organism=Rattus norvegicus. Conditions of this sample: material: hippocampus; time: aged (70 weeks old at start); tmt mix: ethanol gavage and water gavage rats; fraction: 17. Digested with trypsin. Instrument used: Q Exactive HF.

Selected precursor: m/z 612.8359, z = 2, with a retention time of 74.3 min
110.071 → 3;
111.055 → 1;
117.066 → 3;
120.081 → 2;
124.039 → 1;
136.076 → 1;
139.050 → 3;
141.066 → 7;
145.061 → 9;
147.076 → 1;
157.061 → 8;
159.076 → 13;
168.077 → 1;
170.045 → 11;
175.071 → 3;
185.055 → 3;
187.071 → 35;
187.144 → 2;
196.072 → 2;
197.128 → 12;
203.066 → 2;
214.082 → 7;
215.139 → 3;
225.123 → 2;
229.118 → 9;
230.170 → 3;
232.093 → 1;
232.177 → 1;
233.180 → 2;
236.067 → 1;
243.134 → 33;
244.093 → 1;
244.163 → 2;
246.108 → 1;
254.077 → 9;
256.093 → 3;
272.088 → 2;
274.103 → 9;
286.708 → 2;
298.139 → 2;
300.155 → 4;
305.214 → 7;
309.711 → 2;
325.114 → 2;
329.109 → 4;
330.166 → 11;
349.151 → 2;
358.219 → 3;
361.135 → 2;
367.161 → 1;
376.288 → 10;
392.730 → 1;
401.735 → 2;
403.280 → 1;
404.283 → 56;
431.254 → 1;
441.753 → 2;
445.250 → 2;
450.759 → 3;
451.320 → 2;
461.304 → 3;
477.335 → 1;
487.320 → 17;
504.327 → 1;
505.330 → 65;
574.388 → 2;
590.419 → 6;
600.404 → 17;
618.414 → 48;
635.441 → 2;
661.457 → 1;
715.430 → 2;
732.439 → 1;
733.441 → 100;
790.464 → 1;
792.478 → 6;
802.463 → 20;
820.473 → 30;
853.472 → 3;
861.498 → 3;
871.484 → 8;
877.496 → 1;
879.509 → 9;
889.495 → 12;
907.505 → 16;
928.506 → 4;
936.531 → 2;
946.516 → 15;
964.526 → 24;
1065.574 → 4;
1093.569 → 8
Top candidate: [TMTpro]-VTLDSSGEL, high
Modified residues: a TMTpro tag on the N-terminus; Precursor error: +0.2 ppm; Matched intensity: 84%; Cleavages seen: 8 of 8; Protein: Endonuclease domain containing 1 (Endod1, D3ZIP8); Organism: Rattus norvegicus; Precursor neutral mass: 1223.657 Da; Order not fixed by the main ion series: none
Marked peaks: b4 733.44 | b2 505.33 | b1 404.28 | b3 618.41 | internal-GE 187.07 | y2-H2O 243.13 | b5 820.47 | b7 964.53 | b5-H2O 802.46 | b2-H2O 487.32 | b3-H2O 600.40 | b6 907.51 | b7-H2O 946.52 | internal-GE-CO 159.08 | b6-H2O 889.50 | internal-TL-H2O 197.13 | internal-TLD 330.17 | a1 376.29 | internal-SGE 274.10 | internal-SG 145.06 | a6 879.51 | internal-LD 229.12 | internal-SS-H2O 157.06 | b8 1093.57 | internal-SSG-H2O 214.08 | cleaved tag 305.21 | a3 590.42 | a5 792.48 | y3-H2O 300.16 | a8 1065.57 | internal-TL 215.14 | internal-SS 175.07 | internal-DS-H2O 185.06 | internal-SGE-H2O 256.09 | internal-SG-CO 117.07 | internal-DS 203.07 | internal-TL-CO 187.14 | a7 936.53 | b4-H2O 715.43 | internal-SSGE 361.14 | internal-SS-CO 147.08 | internal-SSG 232.09 | a2 477.34